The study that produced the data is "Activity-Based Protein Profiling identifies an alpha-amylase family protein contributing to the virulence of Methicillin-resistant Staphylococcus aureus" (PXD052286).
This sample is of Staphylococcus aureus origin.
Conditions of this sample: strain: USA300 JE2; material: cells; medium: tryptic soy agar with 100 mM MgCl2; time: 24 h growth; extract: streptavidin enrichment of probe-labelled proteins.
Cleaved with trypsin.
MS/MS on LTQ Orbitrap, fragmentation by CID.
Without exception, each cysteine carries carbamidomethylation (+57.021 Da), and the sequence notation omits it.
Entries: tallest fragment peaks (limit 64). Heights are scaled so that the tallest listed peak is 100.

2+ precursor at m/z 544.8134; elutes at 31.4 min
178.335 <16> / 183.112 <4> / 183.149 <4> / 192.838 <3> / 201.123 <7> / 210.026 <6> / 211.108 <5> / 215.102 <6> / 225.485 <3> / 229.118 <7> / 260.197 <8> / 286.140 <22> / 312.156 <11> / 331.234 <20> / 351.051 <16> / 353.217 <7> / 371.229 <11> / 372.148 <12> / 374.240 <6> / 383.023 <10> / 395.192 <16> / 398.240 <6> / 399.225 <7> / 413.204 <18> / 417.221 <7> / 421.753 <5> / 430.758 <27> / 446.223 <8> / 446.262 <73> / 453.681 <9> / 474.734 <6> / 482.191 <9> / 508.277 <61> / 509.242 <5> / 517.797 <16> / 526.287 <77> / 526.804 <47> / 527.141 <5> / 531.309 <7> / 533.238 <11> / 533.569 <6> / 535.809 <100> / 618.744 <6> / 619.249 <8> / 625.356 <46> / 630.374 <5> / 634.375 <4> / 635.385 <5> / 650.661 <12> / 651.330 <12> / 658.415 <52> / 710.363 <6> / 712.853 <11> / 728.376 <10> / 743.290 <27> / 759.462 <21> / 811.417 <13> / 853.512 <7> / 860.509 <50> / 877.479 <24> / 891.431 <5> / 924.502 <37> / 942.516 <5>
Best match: EVTTIVDAIK
How sure: 99%
Other possibilities: none found
Mods: none; Elemental formula: C48H85N11O17; Monoisotopic mass: 1087.6125 Da; Error: -0.2 ppm; Share of listed intensity explained: 58%; Neutral mass: 1087.612 Da; Order taken from the database: E1-V2, I5-V6
What each peak is:
prec-H2O^2: 535.809
b(5)-H2O: 526.287
y(4): 446.262
y(6): 658.415
y(8): 860.509
b(6)-H2O: 625.356
b(9)-H2O: 924.502
y(8)^2: 430.758
internal-VDA: 286.140
y(7): 759.462
y(3): 331.234
b(4)-H2O: 413.204
b(8)-H2O: 811.417
y(7)-H2O^2: 371.229
b(3)-H2O: 312.156
y(2): 260.197
a(2): 201.123
b(2): 229.118
internal-IVDA: 399.225
internal-VD: 215.102
b(9): 942.516
y(8)-H2O^2: 421.753
b(2)-H2O: 211.108